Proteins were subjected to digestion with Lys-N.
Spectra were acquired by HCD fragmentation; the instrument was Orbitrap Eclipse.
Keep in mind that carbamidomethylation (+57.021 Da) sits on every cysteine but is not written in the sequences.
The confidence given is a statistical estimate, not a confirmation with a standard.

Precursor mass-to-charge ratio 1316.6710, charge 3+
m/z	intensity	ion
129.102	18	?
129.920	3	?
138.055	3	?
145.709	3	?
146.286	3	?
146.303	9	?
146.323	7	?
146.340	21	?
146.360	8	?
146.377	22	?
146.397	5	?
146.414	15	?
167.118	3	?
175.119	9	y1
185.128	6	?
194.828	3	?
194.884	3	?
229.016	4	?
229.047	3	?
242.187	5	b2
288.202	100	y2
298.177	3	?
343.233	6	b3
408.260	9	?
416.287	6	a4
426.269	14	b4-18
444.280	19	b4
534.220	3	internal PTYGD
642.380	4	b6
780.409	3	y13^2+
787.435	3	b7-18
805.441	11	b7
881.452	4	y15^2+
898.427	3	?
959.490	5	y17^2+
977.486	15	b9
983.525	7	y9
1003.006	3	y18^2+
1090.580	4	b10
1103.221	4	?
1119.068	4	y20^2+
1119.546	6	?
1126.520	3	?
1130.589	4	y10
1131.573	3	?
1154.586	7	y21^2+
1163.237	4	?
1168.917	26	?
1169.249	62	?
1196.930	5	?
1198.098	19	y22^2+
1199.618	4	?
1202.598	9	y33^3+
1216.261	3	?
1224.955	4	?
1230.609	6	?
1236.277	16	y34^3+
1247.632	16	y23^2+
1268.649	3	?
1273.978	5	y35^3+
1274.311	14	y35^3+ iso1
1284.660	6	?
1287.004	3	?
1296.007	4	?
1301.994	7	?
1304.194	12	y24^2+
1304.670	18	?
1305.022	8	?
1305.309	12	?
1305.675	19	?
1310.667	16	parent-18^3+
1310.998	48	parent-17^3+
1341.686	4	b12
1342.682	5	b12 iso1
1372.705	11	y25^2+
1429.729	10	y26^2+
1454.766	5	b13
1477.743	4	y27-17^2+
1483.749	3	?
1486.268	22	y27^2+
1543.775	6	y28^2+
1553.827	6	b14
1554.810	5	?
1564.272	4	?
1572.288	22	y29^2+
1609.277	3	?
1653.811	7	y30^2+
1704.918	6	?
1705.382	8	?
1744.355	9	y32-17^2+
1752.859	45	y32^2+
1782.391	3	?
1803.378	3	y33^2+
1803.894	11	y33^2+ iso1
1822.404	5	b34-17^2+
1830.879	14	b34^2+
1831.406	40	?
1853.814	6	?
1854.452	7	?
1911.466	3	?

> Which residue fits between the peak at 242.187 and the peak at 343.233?
Delta = 101.046; match: threonine (T) (residue mass 101.048).

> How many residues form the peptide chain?
Residue count: 36.

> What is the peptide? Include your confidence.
{"KLTTPTYGDLNHLVSATMSGVTTCLRFPGQLNADLR": "confident"}